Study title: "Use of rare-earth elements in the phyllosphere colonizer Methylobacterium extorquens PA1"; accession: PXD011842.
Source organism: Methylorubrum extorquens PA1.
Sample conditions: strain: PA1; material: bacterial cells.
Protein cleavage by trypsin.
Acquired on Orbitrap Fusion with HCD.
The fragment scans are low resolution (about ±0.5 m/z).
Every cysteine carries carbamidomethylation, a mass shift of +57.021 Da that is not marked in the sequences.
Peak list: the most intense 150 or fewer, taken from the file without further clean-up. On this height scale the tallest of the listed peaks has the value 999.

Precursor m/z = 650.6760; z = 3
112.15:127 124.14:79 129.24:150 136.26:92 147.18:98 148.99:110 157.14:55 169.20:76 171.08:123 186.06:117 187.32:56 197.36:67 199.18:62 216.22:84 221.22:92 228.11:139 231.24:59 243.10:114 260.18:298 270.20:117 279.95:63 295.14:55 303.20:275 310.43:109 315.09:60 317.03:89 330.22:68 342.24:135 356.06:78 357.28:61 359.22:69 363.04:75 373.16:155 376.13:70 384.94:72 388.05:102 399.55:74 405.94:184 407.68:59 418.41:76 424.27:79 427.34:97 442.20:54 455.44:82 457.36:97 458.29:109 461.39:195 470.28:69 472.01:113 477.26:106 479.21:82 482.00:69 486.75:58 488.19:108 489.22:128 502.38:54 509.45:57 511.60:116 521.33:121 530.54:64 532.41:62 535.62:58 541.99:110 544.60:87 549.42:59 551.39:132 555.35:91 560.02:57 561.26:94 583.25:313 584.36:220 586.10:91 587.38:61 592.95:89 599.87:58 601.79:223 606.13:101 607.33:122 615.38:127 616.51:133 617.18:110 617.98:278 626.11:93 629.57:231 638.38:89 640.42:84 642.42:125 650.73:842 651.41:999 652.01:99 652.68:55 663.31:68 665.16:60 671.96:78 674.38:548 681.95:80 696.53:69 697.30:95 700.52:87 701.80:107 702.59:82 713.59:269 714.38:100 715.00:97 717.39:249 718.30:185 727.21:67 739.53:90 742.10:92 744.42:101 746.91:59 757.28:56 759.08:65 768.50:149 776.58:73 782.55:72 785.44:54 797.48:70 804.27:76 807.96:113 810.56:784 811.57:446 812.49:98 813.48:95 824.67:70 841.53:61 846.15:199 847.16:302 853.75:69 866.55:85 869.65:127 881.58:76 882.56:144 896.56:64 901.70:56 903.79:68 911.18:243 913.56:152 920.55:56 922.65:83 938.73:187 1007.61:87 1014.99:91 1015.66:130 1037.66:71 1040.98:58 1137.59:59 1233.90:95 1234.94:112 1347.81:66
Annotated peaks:
ion	m/z
y1-18	157.14
b2	260.18
y2	303.20
y3	418.41
b9^2	457.36
y4-17	502.38
y10-18^2	560.02
y5	616.51
y12^2	681.95
y6	713.59
b7	717.39
b8-17	797.48
y7	810.56
y7 13C	811.57
b16^2	824.67
y16^2	846.15
b9	913.56
y8-18	920.55
y8	938.73
y9	1037.66
Proposed sequence: MQGAVTEPVVQPPPTDKR
How sure: 99%
Mods: none | Chemical formula: C84H140N24O27S | Mass error: +1.1 ppm | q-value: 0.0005 | Neutral mass: 1949.006 Da | Residues whose order the peaks leave open: M1-Q2, G3-T6, P8-V9, P14-T15, K17-R18